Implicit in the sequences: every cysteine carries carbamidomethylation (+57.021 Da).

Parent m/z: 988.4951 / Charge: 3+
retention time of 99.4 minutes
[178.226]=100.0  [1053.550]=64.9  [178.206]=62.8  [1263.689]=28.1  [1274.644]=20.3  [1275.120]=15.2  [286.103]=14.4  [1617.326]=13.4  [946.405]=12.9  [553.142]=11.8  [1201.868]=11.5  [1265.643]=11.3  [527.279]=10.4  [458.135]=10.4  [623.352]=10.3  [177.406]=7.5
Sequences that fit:
1) DSTLGGK(gg)AFHITNDEPIPFWTFLSR (0.60)
Fragment ions:
y8 1053.55
y10 1263.69
b3-H2O 286.10
y21-NH3^2 1265.64
y8^2 527.28
y5 623.35

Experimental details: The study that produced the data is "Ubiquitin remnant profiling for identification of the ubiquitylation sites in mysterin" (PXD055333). The specimen is from Homo sapiens. Sample conditions: strain: HEK293T; material: cells; genotype: mysterin RING finger and ATPase mutant (H4014N/K2426A/K2775A) overexpression; extract: K-ε-GG ubiquitin remnant peptide enrichment. The peptides result from digestion with trypsin. Acquisition: HCD on Orbitrap Fusion Lumos.